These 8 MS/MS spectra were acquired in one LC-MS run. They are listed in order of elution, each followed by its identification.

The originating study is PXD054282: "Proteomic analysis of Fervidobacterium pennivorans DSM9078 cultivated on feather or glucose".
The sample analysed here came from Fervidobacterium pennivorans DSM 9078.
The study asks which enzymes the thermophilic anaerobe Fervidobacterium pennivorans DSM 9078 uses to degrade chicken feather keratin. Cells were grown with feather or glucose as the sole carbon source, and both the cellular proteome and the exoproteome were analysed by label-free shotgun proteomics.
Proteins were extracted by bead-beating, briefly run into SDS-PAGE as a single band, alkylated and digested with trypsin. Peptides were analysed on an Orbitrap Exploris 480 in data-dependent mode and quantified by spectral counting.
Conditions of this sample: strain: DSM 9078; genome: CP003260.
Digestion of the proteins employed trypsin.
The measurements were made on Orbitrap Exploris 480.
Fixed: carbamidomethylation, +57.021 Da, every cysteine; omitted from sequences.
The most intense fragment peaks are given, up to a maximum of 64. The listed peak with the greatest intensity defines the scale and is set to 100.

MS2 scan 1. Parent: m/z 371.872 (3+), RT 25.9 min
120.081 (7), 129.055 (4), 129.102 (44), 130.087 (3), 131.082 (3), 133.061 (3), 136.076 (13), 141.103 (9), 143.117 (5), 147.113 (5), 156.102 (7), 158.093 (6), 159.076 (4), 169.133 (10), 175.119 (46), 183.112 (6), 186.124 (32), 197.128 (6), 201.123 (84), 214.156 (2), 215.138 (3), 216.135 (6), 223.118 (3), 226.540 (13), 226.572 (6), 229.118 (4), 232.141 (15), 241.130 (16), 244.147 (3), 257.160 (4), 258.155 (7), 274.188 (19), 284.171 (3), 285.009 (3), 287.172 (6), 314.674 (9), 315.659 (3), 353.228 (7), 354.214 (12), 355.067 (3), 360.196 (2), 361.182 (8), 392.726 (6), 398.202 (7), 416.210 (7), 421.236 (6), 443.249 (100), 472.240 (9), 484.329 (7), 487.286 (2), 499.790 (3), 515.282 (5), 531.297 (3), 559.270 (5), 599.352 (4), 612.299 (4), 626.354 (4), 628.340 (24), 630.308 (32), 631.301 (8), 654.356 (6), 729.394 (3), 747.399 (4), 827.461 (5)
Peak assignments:
- 175.119: y1 +R
- 232.141: y2 +G
- 361.182: y3 +E
- 628.340: y6 +PGI
- 314.674: y6^2
- 392.726: y7^2 +R
- 443.249: y8^2 +T
- 499.790: y9^2 +I
- 229.118: b2 +DI
- 158.093: y1-NH3
- 201.123: a2
- 197.128: int IT-H2O
- 215.138: int IT
- 258.155: int TR
Proposed peptide: DITRPGIEGR [0.99]
PTMs: none | Chemical formula: C46H80N16O16

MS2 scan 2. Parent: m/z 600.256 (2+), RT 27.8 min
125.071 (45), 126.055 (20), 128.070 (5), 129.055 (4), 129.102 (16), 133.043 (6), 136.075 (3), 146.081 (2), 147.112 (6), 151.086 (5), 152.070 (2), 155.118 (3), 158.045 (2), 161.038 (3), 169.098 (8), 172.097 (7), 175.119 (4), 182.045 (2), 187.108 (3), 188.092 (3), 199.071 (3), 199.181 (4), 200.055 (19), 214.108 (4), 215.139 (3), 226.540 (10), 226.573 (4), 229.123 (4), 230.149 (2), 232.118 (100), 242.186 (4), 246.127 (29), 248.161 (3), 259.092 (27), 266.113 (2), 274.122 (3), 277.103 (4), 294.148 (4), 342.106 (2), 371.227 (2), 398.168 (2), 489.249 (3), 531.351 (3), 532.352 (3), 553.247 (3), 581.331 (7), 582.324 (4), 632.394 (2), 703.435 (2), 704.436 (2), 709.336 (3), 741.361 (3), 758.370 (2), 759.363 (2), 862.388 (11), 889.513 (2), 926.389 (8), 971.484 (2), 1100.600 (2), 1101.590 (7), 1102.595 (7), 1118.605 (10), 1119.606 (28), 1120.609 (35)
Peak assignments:
- 147.112: y1 +K
- 294.148: y2 +M[Oxidation]
- 553.247: y4 +CV
- 709.336: y6 +GV
- 926.389: y8 +GC
- 274.122: b2 +CI
- 129.102: y1-H2O
- 230.149: y2-CH4SO
- 489.249: y4-CH4SO
- 862.388: y8-CH4SO
- 133.043: a1
- 246.127: a2
Proposed peptide: CIGCGVCVM[Oxidation]K [0.90]
PTMs: oxidation on M9 | Chemical formula: C46H82N14O15S4

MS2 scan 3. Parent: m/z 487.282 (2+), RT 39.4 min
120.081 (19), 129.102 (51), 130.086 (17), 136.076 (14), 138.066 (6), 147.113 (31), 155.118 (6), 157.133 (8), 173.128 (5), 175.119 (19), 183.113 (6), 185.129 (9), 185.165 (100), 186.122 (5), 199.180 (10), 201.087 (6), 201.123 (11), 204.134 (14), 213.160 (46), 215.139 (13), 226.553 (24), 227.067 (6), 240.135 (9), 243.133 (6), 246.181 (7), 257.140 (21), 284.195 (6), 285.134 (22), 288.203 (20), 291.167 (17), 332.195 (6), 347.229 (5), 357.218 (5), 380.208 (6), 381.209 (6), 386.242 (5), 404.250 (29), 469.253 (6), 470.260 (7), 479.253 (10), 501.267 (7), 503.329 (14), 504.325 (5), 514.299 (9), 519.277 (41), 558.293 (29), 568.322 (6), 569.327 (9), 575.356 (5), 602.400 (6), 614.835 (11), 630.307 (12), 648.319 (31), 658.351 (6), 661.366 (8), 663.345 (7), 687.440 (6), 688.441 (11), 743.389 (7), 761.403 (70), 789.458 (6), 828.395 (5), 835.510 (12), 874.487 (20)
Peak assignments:
- 147.113: y1 +K
- 246.181: y2 +V
- 347.229: y3 +T
- 404.250: y4 +G
- 519.277: y5 +D
- 648.319: y6 +E
- 761.403: y7 +L
- 381.209: y7^2
- 874.487: y8 +L
- 213.160: b2 +VL
- 129.102: y1-H2O
- 130.086: y1-NH3
- 386.242: y4-H2O
- 501.267: y5-H2O
- 630.307: y6-H2O
- 743.389: y7-H2O
- 185.165: a2
- 173.128: int TV-CO
- 183.113: int TV-H2O
- 201.123: int TV
- 215.139: int LE-CO
- 243.133: int LE
Proposed peptide: VLLEDGTVK [0.99]
PTMs: none | Chemical formula: C43H76N10O15
Likely also present: HFIAVLSGK/2 at m/z 486.29, with y2 204.134, b2 285.134, y3 291.167, b4 469.253, b5 568.322, y7 687.440

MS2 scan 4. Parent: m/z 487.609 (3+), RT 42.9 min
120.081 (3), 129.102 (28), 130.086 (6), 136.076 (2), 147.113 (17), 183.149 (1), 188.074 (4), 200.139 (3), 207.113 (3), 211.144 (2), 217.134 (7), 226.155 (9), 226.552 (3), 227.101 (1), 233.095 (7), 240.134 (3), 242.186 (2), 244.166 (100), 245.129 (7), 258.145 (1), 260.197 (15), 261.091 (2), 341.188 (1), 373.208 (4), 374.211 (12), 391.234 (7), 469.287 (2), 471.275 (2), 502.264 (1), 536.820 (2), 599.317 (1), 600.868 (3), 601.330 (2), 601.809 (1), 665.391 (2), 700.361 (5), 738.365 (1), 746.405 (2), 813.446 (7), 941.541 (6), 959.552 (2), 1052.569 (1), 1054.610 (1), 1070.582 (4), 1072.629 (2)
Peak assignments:
- 147.113: y1 +K
- 260.197: y2 +L
- 373.208: y6^2
- 959.552: y8 +TI
- 1072.629: y9 +L
- 536.820: y9^2
- 600.868: y10^2 +K
- 665.391: y11^2 +E
- 261.091: b2 +ME
- 502.264: b4 +KL
- 129.102: y1-H2O
- 130.086: y1-NH3
- 242.186: y2-H2O
- 941.541: y8-H2O
- 471.275: y8-H2O^2
- 1054.610: y9-H2O
- 233.095: a2
Proposed peptide: MEKLTIRDVDLK [0.99]
PTMs: none | Chemical formula: C63H113N17O20S

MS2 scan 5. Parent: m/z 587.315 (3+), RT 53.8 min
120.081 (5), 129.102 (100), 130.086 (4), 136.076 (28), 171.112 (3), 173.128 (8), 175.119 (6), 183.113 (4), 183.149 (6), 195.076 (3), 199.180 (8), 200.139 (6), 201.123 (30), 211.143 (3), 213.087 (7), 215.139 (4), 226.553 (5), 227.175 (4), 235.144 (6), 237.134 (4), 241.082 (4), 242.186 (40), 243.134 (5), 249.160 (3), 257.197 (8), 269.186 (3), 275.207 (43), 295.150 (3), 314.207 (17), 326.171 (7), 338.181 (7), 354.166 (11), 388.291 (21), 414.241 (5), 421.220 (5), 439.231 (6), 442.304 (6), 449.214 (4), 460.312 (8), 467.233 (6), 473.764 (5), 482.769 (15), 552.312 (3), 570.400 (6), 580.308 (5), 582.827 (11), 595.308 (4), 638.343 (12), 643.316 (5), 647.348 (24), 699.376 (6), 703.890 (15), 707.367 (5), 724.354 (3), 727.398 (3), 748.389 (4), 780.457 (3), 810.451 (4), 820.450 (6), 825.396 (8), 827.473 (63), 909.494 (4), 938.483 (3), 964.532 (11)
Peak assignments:
- 827.473: y7
- 414.241: y7^2
- 964.532: y8 +H
- 482.769: y8^2
- 582.827: y10^2 +TV
- 647.348: y11^2 +E
- 703.890: y12^2 +L
- 241.082: b2 +[Gln->pyro-Glu]-QE
- 354.166: b3 +L
- 467.233: b8^2
- 129.102: y1-H2O
- 130.086: y1-NH3
- 810.451: y7-NH3
- 473.764: y8-H2O^2
- 638.343: y11-H2O^2
- 213.087: a2
- 326.171: a3
- 338.181: int TVH
Proposed peptide: [Gln->pyro-Glu]-QELLETVHPANRLEK [0.90]
PTMs: cyclisation to pyroglutamate on the N-terminus | Chemical formula: C77H126N22O25

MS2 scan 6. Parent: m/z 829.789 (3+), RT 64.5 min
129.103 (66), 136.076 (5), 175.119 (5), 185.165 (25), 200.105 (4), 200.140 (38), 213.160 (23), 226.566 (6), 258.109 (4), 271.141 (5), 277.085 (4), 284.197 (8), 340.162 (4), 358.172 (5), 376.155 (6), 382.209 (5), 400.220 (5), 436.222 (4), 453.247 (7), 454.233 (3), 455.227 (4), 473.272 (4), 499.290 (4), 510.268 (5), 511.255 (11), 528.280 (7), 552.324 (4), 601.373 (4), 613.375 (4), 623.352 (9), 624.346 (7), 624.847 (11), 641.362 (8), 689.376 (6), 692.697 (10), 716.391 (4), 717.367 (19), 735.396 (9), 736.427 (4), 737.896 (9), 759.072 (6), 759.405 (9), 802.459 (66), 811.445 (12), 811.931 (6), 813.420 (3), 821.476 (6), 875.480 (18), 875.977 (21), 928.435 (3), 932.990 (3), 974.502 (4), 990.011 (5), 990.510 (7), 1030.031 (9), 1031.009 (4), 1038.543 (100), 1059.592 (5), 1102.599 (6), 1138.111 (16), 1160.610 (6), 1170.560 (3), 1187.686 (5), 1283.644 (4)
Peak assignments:
- 175.119: y1 +R
- 1038.543: y9
- 624.847: y11^2 +PL
- 737.896: y13^2 +PE
- 875.480: y15^2 +KF
- 932.990: y16^2 +D
- 990.011: y17^2 +N
- 735.396: y19^3 +KP
- 1138.111: y20^2 +A
- 759.072: y20^3
- 213.160: b2 +VI
- 284.197: b3 +A
- 1030.031: y18-NH3^2
- 185.165: a2
- 358.172: int NDK
- 455.227: int KPND
- 759.405: y20^3 iso1
- 875.977: y15^2 iso1
- 990.510: y17^2 iso1
Proposed peptide: VIAKPNDKFPEPLRGEFAFVGR [0.90]
PTMs: none | Chemical formula: C116H179N31O30

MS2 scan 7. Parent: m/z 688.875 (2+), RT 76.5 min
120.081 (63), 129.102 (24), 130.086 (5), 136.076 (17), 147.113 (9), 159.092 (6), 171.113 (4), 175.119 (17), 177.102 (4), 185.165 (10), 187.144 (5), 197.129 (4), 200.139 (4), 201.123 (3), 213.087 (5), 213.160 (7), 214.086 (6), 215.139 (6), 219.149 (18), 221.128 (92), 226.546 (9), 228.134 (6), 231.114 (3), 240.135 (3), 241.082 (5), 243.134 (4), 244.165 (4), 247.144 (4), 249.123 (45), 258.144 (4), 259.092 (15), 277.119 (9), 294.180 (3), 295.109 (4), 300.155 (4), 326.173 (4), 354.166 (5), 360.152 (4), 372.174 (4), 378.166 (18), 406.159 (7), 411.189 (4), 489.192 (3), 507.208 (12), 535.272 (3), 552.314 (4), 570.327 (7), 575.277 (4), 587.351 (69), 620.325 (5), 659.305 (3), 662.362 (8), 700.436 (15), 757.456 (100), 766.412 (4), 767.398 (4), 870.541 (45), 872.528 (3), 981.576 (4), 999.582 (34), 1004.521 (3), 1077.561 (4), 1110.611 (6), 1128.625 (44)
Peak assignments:
- 175.119: y1 +R
- 587.351: y5
- 700.436: y6 +L
- 757.456: y7 +G
- 870.541: y8 +L
- 999.582: y9 +E
- 1128.625: y10 +E
- 249.123: b2 +TF
- 378.166: b3 +E
- 507.208: b4 +E
- 570.327: y5-NH3
- 981.576: y9-H2O
- 1110.611: y10-H2O
- 231.114: b2-H2O
- 360.152: b3-H2O
- 659.305: b6-H2O
- 221.128: a2
- 171.113: int LG
- 187.144: int TI-CO
- 197.129: int TI-H2O
- 215.139: int TI
- 241.082: int EE-H2O
- 243.134: int EL
- 259.092: int EE
- 277.119: int FE
- 300.155: int ELG
- 354.166: int EEL-H2O
- 372.174: int EEL
- 406.159: int FEE
- 120.081: imm(F)
Proposed peptide: TFEELGLPTTIR [0.99]
PTMs: none | Chemical formula: C62H101N15O20

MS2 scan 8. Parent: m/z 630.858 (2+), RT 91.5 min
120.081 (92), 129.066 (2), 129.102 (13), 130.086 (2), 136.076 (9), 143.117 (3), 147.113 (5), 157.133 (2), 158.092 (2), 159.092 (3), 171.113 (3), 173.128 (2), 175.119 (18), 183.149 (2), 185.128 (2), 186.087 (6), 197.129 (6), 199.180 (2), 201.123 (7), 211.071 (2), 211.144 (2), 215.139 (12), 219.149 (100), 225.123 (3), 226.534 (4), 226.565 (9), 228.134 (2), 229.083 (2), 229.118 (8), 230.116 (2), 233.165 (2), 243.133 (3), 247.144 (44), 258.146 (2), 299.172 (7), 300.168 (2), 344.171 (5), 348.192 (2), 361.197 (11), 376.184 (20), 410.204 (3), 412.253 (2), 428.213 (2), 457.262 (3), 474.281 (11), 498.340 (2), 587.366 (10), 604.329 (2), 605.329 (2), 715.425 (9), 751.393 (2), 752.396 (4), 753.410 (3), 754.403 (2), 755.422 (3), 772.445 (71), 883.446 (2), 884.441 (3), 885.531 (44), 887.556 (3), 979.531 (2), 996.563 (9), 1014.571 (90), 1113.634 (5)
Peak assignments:
- 175.119: y1 +R
- 361.197: y2 +W
- 474.281: y3 +L
- 587.366: y4 +I
- 715.425: y5 +Q
- 772.445: y6 +G
- 885.531: y7 +I
- 1014.571: y8 +E
- 1113.634: y9 +V
- 247.144: b2 +FV
- 376.184: b3 +E
- 158.092: y1-NH3
- 344.171: y2-NH3
- 755.422: y6-NH3
- 996.563: y8-H2O
- 219.149: a2
- 348.192: a3
- 143.117: int IG-CO
- 171.113: int IG
- 186.087: int GQ
- 201.123: int VE-CO
- 215.139: int EI-CO
- 225.123: int EI-H2O
- 229.118: int VE
- 243.133: int EI
- 299.172: int IGQ
- 300.168: int LW
- 412.253: int IGQI
- 428.213: int EIGQ
- 120.081: imm(F)
- 159.092: imm(W)
Proposed peptide: FVEIGQILWR [0.99]
PTMs: none | Chemical formula: C61H93N15O14